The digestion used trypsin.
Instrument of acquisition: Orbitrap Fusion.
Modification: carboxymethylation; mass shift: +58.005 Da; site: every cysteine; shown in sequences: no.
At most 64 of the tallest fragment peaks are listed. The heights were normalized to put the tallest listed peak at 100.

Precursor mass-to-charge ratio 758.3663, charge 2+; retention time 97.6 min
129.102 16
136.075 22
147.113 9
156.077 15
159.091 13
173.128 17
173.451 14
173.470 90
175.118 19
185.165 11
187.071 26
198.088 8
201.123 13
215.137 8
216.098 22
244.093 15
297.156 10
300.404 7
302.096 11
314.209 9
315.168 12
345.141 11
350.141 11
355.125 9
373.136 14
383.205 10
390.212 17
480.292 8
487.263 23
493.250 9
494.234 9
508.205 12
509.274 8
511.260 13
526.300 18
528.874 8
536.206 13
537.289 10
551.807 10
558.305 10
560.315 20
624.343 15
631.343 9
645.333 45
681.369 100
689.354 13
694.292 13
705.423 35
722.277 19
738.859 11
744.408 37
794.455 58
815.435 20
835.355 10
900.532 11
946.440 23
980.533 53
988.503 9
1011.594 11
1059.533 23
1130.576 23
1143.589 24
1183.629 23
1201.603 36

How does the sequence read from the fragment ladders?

In neutral form, the 2+ precursor at m/z 758.3663 has a mass of 1514.718 Da.

The y series is read from the C-terminus and starts from water plus a proton (19.018):
y1 156.077: +137.059 = H
y3 383.205: +227.128 = a gap (could be A + R, or L/I + N, or Q + V, in either order)
y4 511.260: +128.055 = Q
y5 624.343: +113.083 = L/I
y6 681.369: +57.026 = G
y7 794.455: +113.086 = L/I
y8 980.533: +186.078 = W
y9 1143.589: +163.056 = Y
What remains between the final y ion and the whole peptide (MH+)? 372.14 = a stretch of undetermined residues

b series read N-terminus first; origin at a proton (1.007):
b(n) 187.071: +186.064 = a gap (could be W, or A + D, or E + G, in either order)
b(n) 244.093: +57.022 = G
b(n) 373.136: +129.043 = E
b(n) 536.206: +163.070 = Y
b(n) 722.277: +186.071 = W
b(n) 835.355: +113.078 = L/I

Combined: [gap 186.064]GEYWLGLQ[gap 227.128]H. These steps give only the mass of each gap. Mass does not tell L from I, so L stands for either.

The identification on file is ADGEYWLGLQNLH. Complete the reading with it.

186.064: AD, 186.064 by calculation
227.128: NL, 227.127 by calculation
Calculated mass 1514.715 Da; observed 1514.718 Da.

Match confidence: confident, 99%
Matched peaks: 156.08 [y1]; 383.21 [y3]; 511.26 [y4]; 624.34 [y5]; 681.37 [y6]; 794.46 [y7]; 980.53 [y8]; 1143.59 [y9]; 187.07 [b2]; 244.09 [b3]; 373.14 [b4]; 536.21 [b5]; 722.28 [b6]; 835.36 [b7]; 493.25 [y4-H2O]; 494.23 [y4-NH3]; 355.13 [b4-H2O]; 216.10 [a3]; 345.14 [a4]; 508.21 [a5]; 302.10 [int(DGE)]; 136.08 [imm Y]; 159.09 [imm W]